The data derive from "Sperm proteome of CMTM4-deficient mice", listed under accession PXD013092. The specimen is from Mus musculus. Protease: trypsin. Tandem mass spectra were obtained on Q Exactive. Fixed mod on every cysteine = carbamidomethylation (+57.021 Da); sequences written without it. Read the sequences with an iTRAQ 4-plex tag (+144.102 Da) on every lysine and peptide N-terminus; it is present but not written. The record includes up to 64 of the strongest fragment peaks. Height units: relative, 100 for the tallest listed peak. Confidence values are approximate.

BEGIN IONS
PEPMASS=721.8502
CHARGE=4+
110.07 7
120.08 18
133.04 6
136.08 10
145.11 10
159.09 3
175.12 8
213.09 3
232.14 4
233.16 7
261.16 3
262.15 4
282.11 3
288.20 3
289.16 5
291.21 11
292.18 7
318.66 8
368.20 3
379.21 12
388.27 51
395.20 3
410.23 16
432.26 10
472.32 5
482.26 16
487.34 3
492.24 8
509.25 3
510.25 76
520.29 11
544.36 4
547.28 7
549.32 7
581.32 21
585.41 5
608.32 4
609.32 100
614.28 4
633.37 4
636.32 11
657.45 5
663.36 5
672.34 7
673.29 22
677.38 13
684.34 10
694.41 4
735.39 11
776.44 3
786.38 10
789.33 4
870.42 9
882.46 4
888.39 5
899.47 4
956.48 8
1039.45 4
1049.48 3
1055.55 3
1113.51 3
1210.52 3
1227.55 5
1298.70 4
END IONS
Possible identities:
#1 HQPEVFCNQIFINNEWHDAVSR, probability 99%
Modifications: only the fixed ones
Elemental formula: C125[13C]3H186N37[15N]O37S
Theoretical neutral mass: 2883.3633 Da
Precursor mass error: +2.9 ppm
Matched intensity: 24%
Bonds covered: 12 of 21
Protein match: Aldehyde dehydrogenase, mitochondrial (Aldh2, P47738)
Taxon: Mus musculus
Cleavage: one end was not made by the enzyme
Order taken from the database: H1-Q2, P3-E4, C7-I12, N14-E15, A19-V20
Peak labels:
* 110.07 = imm(H)
* 120.08 = imm(F)
* 133.04 = imm(C(cam))
* 145.11 = intact tag
* 159.09 = imm(W)
* 175.12 = y(1)
* 262.15 = y(2)
* 318.66 = b(4)(2+)
* 368.20 = b(5)(2+)
* 410.23 = b(2)
* 432.26 = y(4)
* 547.28 = y(5)
* 614.28 = y(10)(2+)
* 636.32 = b(4)
* 684.34 = y(6)
* 735.39 = b(5)
* 870.42 = y(7)
* 882.46 = b(6)
* 1113.51 = y(9)
* 1210.52 = y(10)-NH3
* 1227.55 = y(10)